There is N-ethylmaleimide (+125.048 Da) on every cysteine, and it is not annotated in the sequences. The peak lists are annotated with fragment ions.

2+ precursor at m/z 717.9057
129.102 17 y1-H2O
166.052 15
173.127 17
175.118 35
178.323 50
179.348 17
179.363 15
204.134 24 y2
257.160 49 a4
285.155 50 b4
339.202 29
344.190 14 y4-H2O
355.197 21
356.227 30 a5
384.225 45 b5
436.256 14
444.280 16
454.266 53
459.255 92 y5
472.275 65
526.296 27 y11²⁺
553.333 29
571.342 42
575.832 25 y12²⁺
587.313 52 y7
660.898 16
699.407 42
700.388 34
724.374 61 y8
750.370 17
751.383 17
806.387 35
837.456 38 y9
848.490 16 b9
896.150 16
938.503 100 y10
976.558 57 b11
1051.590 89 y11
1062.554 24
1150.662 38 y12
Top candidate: GGGLVITLHGAPGTGK
Probability: 99%
Modifications: none
Chemical formula: C63H107N19O19
Intensity explained: 57%
Backbone bonds with an ion: 8 of 15
Observed mass: 1433.797 Da

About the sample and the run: Species in the dataset: Yarrowia lipolytica and Rhodotorula toruloides. The sample: strain: IFO0880; material: cells; method: label-free data-dependent acquisition, Orbitrap Fusion Lumos. The proteins were cleaved with trypsin. Note that fragmentation was by HCD.